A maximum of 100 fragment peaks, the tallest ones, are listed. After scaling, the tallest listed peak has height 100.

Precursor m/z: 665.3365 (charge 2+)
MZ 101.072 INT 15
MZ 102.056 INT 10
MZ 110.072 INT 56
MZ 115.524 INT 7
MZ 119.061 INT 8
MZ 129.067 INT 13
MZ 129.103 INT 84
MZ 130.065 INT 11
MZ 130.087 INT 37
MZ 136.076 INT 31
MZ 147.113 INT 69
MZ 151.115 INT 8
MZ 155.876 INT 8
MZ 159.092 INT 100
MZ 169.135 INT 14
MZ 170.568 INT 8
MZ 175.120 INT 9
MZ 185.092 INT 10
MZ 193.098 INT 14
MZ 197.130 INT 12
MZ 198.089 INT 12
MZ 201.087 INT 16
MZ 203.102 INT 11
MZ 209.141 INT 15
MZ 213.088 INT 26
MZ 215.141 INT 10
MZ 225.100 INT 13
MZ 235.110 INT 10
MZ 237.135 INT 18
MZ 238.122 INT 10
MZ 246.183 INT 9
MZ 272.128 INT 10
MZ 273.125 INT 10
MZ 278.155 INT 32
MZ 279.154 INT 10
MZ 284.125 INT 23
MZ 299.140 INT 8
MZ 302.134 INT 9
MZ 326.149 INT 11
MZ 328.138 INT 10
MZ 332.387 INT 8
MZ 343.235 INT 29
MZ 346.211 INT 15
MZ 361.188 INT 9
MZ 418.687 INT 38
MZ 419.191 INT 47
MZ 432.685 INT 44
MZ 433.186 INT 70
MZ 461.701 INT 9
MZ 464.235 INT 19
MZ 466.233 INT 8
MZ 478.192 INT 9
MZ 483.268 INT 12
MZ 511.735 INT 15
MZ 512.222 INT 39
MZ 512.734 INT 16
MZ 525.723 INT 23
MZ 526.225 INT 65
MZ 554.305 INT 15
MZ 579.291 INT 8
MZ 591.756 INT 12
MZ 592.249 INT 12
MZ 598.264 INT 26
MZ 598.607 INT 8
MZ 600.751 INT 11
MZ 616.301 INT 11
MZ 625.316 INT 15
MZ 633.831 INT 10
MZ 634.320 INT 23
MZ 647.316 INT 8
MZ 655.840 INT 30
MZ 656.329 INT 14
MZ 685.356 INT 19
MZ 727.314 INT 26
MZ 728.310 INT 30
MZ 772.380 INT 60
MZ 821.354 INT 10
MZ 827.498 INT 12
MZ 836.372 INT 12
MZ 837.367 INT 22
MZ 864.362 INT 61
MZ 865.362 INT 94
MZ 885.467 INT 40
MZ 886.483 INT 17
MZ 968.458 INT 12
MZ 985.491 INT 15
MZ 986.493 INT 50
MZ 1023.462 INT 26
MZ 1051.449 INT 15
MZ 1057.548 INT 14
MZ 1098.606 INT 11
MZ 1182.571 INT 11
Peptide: GAGSATLSMAHAGAK
Chance of being right: 0.99
PTMs: none | Theoretical neutral mass: 1328.6507 Da | Matched intensity: 26% | Bonds covered: 10 of 14 | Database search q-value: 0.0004 | Protein: Malate dehydrogenase, mitochondrial (MDH1, P17505) | Precursor neutral mass: 1328.658 Da | Peptide ends: one end was not made by the enzyme | Order not fixed by the main ion series: G1-A2, G3-S4, A12-A14
Annotated peaks: 129.103 y(1)-H2O | 147.113 y(1) | 772.380 y(8) | 110.072 immonium H | 986.493 y(10) | 885.467 y(9) | 130.087 y(1)-NH3 | 685.356 y(7) | 346.211 y(4) | 554.305 y(6) | 101.072 a(2) | 656.329 precursor-H2O²⁺ | 1057.548 y(11) | 129.067 b(2) | 483.268 y(5) | 326.149 b(5)-H2O | 466.233 y(5)-NH3

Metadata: organism=Saccharomyces cerevisiae. The sample: material: mitochondria; genotype: wild type; method: Orbitrap Exploris 480, DDA positive mode. The peptides come from proteins digested with trypsin. Fragmentation method: HCD.